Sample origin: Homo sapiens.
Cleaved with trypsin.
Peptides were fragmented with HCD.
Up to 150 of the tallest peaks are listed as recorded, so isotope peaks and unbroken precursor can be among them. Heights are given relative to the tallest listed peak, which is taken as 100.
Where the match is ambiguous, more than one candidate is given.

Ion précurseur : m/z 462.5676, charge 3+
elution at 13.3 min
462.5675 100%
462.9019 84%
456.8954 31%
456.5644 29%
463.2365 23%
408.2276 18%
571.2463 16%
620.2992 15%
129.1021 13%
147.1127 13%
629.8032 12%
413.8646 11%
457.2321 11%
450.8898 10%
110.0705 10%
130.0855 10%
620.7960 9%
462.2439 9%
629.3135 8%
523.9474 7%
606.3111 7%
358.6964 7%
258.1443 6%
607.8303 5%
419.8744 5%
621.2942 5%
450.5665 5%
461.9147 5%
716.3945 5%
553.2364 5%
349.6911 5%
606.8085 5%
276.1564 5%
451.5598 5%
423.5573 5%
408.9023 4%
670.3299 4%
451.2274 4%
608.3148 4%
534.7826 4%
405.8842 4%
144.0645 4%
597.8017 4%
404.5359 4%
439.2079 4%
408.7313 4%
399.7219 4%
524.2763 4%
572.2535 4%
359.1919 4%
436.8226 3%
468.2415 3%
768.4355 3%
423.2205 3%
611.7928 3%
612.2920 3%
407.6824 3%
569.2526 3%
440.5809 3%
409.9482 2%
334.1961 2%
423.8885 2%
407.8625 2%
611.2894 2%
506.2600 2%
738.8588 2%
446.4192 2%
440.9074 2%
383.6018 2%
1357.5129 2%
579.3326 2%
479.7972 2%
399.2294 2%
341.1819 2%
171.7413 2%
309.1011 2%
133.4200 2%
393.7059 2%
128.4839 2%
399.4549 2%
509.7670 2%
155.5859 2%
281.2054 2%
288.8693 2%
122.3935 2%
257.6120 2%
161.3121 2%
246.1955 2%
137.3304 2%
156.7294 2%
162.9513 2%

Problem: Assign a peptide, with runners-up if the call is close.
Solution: (ac)-EQRDVHRFEK
ID confidence: 99%

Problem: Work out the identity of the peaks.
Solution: 462.5675 -> parent³⁺, 462.9019 -> parent³⁺ iso1, 456.8954 -> parent-NH3³⁺, 456.5644 -> parent-H2O³⁺, 463.2365 -> parent³⁺ iso2, 408.2276 -> y(6)²⁺, 571.2463 -> b(4), 620.2992 -> b(9)²⁺, 129.1021 -> y(1)-H2O, 147.1127 -> y(1), 457.2321 -> parent-NH3³⁺ iso1, 110.0705 -> imm. H, 130.0855 -> y(1)-NH3, 620.7960 -> b(9)²⁺ iso1, 358.6964 -> y(5)²⁺, 258.1443 -> y(2)-H2O, 607.8303 -> y(9)²⁺, 621.2942 -> b(9)²⁺ iso2, 716.3945 -> y(5), 553.2364 -> b(4)-H2O, 349.6911 -> y(5)-H2O²⁺, 276.1564 -> y(2), 670.3299 -> b(5), 534.7826 -> y(8)-H2O²⁺, 144.0645 -> a(1), 408.7313 -> y(6)²⁺ iso1, 399.7219 -> y(6)-NH3²⁺, 572.2535 -> b(4) iso1, 423.2205 -> y(3), 611.7928 -> b(9)-NH3²⁺, 612.2920 -> b(9)-NH3²⁺ iso1, 611.2894 -> b(9)-H2O²⁺, 579.3326 -> y(4), 399.2294 -> y(6)-H2O²⁺

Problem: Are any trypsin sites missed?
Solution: 2 missed, following R3 and R7.